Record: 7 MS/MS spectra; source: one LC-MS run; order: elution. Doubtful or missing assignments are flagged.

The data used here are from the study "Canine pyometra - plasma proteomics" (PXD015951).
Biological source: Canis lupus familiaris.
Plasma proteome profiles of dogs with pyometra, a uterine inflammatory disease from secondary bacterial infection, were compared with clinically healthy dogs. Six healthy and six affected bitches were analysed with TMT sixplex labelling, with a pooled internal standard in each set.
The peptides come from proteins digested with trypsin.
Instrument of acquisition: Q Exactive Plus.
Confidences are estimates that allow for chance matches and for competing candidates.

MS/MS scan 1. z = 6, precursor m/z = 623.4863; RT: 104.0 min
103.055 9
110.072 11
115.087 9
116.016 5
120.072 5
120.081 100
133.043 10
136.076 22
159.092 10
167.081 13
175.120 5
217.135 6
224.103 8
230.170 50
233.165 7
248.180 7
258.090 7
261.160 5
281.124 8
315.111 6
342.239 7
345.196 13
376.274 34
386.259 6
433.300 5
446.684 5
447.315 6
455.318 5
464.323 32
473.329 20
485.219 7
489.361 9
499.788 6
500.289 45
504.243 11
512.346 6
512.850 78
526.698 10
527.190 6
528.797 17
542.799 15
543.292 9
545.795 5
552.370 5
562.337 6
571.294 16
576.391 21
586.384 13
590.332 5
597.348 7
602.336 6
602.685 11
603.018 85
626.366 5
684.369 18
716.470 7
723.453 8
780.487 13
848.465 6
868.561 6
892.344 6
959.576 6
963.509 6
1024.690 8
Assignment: (tmt)-C(cam)NC(cam)NNC(cam)PC(cam)PGC(cam)GLLGGPSVFIFPPK(tmt)PK(tmt) picked at isotope +1 (0.90)
Peak identities: y1 376.274, y2 473.329, y4^2 464.323, y5 1024.690, y5^2 512.850, y5^3 342.239, y6^2 586.384, b2 504.243, y2-18 455.318, internal C(cam)PG 315.111, internal PGC(cam)GL 485.219, internal PPK(tmt) 552.370, imm. F 120.081, imm. C(cam) 133.043, cleaved tag 230.170

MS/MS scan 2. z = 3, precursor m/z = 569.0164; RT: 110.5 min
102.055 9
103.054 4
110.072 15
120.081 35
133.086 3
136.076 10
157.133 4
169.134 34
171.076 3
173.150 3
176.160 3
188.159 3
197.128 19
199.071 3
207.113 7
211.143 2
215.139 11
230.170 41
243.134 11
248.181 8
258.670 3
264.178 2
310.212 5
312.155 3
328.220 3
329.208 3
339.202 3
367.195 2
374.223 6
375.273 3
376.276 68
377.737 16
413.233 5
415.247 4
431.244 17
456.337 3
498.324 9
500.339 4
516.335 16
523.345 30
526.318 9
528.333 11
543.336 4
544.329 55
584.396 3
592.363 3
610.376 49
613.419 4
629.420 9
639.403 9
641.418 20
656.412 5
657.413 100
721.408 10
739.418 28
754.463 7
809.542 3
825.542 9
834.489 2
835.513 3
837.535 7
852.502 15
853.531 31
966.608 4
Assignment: not identified

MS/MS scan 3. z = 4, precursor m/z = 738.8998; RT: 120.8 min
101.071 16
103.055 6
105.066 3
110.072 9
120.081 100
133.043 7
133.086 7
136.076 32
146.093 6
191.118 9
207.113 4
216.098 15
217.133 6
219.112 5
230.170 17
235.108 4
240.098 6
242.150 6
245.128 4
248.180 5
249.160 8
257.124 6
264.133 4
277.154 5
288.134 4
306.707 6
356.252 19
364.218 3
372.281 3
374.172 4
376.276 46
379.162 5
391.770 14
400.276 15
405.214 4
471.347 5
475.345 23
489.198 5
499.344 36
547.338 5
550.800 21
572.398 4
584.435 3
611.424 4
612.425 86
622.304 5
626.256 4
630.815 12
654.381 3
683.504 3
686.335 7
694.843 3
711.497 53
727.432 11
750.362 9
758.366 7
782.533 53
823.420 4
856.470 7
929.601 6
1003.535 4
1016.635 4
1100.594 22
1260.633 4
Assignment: unknown

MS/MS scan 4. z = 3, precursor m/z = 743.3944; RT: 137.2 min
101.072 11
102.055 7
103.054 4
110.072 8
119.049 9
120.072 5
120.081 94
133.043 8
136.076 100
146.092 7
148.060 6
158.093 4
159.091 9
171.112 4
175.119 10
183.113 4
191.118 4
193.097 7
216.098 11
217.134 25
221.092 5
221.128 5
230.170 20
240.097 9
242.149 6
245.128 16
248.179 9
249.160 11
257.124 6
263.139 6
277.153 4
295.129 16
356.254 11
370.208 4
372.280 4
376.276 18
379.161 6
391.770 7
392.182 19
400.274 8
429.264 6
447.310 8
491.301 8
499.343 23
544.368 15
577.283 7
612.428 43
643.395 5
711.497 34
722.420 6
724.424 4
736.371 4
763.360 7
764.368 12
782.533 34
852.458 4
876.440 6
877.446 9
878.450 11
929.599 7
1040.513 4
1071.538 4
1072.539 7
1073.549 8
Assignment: (tmt)-GLVLVAFSQYLQQC(cam)PFE (0.99)
Peak identities: y1 148.060, y2 295.129, y3 392.182, y14^3 577.283, b2 400.274, b3 499.343, b4 612.428, b5 711.497, b6 782.533, b7 929.599, a2 372.280, internal VA 171.112, internal SQ 216.098, internal PF-28 217.134, internal LQ 242.149, internal PF 245.128, internal YL-28 249.160, internal QQ 257.124, internal YL 277.153, internal LQQ 370.208, internal SQY 379.161, imm. Q 101.072, imm. E 102.055, imm. F 120.081, imm. C(cam) 133.043, imm. Y 136.076, cleaved tag 230.170

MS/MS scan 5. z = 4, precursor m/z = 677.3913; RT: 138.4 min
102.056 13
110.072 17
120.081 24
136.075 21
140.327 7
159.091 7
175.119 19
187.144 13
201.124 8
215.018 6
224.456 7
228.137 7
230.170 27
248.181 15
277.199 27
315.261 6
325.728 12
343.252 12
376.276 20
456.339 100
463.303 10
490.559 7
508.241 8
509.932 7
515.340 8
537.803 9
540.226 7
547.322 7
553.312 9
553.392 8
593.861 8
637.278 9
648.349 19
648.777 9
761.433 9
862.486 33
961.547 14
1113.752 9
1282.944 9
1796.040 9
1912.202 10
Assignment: (tmt)-LLPPPSEELALNELVTLTC(cam)LVR (0.90)
Peak identities: y1 175.119, y5 648.349, y6 761.433, y7 862.486, y8 961.547, b1 343.252, b2 456.339, b3 553.392, a1 315.261, internal PPPSE 508.241, internal PPSEE 540.226, internal PPPSEE 637.278, imm. E 102.056, cleaved tag 230.170

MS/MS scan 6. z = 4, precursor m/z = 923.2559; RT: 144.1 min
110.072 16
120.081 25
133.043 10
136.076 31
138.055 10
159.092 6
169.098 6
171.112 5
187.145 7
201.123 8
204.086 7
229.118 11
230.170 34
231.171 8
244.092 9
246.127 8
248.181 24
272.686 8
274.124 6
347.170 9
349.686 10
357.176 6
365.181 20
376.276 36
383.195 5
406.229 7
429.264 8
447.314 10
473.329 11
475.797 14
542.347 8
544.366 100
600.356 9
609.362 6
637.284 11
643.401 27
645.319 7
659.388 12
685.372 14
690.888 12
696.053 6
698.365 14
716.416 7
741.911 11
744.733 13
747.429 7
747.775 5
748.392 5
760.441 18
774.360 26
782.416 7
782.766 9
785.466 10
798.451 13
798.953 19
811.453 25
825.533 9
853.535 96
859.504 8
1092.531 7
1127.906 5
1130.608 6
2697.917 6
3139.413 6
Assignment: (tmt)-TTEHIPPQVHLLPPPSEELALNELVTLTC(cam)LV (0.90)
Peak identities: y2 231.171, b4 698.365, b4^2 349.686, b5 811.453, b5^2 406.229, b10^2 685.372, b11^2 741.911, b12^2 798.451, b18^3 744.733, b19^3 782.416, imm. H 110.072, imm. C(cam) 133.043, cleaved tag 230.170, b12^2 M+1 798.953

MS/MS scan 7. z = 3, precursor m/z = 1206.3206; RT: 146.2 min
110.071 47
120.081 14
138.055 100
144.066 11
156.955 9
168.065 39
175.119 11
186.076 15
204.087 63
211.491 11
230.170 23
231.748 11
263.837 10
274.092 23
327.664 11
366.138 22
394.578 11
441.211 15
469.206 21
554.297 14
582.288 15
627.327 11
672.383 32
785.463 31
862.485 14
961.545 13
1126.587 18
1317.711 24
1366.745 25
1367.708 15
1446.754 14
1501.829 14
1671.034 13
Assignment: TTEHIPPQVHLLPPPSEELALNELVTLTC(cam)LVR (0.90)
Peak identities: y1 175.119, y7 862.485, y8 961.545, y11 1317.711, y13 1501.829, b4 469.206, b5 582.288, b11^2 627.327, b12 1366.745, b13-17 1446.754, a4 441.211, internal PPQVHL 672.383, imm. H 110.071